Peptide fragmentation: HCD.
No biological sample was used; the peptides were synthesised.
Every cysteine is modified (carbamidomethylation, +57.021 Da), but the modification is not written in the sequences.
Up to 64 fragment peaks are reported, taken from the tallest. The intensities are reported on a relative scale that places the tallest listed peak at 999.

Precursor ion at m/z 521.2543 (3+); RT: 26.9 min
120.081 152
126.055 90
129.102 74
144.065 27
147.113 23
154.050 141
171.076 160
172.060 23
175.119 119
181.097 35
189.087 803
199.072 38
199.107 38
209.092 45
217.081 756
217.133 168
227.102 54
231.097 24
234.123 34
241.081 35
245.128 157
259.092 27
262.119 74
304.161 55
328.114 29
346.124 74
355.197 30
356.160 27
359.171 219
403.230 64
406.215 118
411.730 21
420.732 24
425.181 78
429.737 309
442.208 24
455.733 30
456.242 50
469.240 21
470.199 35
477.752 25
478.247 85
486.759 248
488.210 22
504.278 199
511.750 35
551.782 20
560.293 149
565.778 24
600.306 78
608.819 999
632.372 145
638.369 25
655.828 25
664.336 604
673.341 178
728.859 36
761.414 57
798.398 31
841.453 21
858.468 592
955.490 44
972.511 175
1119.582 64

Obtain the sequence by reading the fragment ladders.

A neutral mass of 1560.741 Da follows from the precursor at m/z 521.2543 with charge 3+.

Stepping through the y ions from the C-terminus, beginning from water plus a proton (19.018):
y1 175.119: +156.101 = R
y2 304.161: +129.042 = E
y3 403.230: +99.069 = V
y4 504.278: +101.048 = T
y5 632.372: +128.094 = K
y6 761.414: +129.042 = E
y7 858.468: +97.054 = P
y8 972.511: +114.043 = N
y9 1119.582: +147.071 = F
Whole peptide (MH+) minus the last y ion: 442.17 = a gap, not read here

In the b series, reading runs from the N-terminus and begins at a proton (1.007):
b2 217.081: +216.074 = a gap (could be D + T, or E + S, in either order)
b3 346.124: +129.043 = E

Between the cleavages of b 346.124 and y 1119.582, by the precursor mass: 97.05 = P

The steps fix {216.074}EPFNPEKTVER, where a mass stands for residues that they leave open.

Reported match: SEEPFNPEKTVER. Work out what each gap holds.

The gap of 216.074 is SE, calculated 216.075.
Peptide mass: 1560.742 Da (calculated).

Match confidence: 0.99
Peak annotations: 608.819 (y10^2); 189.087 (a2); 217.081 (b2); 664.336 (y11-H2O^2); 858.468 (y7); 429.737 (y7^2); 486.759 (y8^2); 359.171 (int(PFN)); 504.278 (y4); 673.341 (y11^2); 972.511 (y8); 217.133 (int(PF-CO)); 245.128 (int(PF)); 120.081 (imm F); 560.293 (y9^2); 632.372 (y5); 175.119 (y1); 406.215 (y10^3); 478.247 (y8-NH3^2); 600.306 (y10-NH3^2); 262.119 (int(FN)); 346.124 (b3); 403.230 (y3); 1119.582 (y9); 761.414 (y6); 304.161 (y2); 227.102 (int(EP)); 456.242 (int(PEKT)); 209.092 (int(EP-H2O)); 955.490 (y8-NH3); 199.072 (b2-H2O); 199.107 (int(EP-CO)); 728.859 (y12-H2O^2); 241.081 (int(EE-H2O)); 234.123 (int(FN-CO)); 355.197 (int(PEK)); 328.114 (b3-H2O); 259.092 (int(EE)); 477.752 (y8-H2O^2); 420.732 (y7-H2O^2); 231.097 (int(EE-CO)); 488.210 (int(EPFN)); 469.240 (int(NPEK)); 551.782 (y9-NH3^2)